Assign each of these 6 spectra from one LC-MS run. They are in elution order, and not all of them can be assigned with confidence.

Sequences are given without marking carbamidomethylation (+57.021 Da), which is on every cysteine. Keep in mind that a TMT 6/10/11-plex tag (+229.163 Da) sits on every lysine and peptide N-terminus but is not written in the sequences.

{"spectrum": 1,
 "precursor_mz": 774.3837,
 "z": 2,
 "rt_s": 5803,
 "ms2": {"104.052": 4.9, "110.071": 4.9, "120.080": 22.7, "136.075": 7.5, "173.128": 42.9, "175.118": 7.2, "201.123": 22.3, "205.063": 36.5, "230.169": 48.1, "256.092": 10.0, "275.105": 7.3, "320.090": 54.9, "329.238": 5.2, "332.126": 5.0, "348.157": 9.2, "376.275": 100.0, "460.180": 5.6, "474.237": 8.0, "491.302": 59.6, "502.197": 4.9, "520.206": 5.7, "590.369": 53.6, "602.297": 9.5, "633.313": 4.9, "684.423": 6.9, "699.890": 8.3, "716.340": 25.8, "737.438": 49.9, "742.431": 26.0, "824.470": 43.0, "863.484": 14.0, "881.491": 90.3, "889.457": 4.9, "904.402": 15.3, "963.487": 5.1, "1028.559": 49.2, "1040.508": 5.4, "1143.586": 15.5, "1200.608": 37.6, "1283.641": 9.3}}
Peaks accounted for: no assignments
Proposed sequence: no reliable match

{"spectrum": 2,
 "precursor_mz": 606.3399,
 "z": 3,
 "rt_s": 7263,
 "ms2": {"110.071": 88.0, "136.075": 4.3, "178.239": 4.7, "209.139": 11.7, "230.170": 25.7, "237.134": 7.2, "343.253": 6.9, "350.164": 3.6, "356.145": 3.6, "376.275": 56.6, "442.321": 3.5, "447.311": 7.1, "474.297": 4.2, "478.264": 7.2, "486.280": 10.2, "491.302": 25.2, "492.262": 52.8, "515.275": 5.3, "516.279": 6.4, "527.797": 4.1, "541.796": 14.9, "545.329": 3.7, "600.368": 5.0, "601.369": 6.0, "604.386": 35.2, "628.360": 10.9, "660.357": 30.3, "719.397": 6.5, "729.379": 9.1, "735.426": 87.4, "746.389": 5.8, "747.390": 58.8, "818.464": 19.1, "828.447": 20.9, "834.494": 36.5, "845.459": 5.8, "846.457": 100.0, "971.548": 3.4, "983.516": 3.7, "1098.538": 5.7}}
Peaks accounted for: no assignments
Proposed sequence: no reliable match

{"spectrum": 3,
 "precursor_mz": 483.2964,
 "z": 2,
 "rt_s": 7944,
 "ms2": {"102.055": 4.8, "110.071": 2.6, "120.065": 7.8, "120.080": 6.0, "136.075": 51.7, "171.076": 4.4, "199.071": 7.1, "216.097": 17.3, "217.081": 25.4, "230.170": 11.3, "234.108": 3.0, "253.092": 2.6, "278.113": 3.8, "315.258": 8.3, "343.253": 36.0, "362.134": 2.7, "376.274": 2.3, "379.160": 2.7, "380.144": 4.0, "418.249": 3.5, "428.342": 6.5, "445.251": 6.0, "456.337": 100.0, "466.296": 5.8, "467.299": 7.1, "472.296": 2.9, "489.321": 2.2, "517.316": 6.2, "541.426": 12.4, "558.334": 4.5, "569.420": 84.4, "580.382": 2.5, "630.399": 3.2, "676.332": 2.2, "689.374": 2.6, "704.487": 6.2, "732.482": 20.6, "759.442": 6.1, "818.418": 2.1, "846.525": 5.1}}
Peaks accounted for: no assignments
Proposed sequence: no confident match

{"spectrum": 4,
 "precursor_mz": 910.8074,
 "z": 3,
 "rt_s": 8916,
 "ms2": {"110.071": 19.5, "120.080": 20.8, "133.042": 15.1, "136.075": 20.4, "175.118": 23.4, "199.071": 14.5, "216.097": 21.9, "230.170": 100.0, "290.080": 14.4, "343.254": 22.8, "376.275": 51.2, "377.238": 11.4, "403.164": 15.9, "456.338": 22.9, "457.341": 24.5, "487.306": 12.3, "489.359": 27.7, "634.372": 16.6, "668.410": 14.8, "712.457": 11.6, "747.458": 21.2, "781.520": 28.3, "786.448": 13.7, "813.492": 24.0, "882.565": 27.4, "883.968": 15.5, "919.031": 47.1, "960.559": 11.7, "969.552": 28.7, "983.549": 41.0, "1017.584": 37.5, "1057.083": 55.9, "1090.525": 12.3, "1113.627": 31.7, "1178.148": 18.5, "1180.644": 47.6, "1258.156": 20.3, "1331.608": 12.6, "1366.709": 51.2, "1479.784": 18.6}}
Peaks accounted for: no assignments
Proposed sequence: unknown

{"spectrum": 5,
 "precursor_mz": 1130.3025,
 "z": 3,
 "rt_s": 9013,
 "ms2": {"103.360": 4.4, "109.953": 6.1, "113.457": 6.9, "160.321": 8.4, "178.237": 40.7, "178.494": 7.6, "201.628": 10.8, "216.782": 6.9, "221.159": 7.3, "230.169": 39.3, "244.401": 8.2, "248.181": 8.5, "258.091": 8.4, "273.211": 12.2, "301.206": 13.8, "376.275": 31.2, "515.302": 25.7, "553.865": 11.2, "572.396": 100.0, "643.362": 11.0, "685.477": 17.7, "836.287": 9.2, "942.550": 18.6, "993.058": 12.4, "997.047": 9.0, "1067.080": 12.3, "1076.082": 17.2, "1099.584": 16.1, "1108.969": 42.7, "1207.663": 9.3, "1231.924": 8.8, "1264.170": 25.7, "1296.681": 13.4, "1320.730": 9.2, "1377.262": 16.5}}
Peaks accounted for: no assignments
Proposed sequence: no confident match

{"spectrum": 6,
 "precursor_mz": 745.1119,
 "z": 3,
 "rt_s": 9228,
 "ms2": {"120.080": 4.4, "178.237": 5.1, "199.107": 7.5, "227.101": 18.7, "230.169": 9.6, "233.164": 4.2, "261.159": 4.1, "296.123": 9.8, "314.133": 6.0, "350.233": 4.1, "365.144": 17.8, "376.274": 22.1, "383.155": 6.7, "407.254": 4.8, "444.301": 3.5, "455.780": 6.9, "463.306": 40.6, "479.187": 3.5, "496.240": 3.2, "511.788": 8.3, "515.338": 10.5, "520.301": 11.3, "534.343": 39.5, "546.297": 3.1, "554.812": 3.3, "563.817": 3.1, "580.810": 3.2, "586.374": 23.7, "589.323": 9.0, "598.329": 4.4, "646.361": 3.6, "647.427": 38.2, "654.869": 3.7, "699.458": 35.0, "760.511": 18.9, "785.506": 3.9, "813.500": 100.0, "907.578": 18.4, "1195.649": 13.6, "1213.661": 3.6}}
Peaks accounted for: no assignments
Proposed sequence: no reliable match

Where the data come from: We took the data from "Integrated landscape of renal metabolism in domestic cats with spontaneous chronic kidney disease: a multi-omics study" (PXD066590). The sample analysed here came from Felis catus. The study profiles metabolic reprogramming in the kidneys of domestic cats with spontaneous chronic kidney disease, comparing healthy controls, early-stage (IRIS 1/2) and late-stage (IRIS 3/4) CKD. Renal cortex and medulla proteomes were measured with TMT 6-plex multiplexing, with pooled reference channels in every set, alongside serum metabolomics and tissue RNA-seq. The peptides come from proteins digested with trypsin. The instrument used was Orbitrap Fusion Lumos.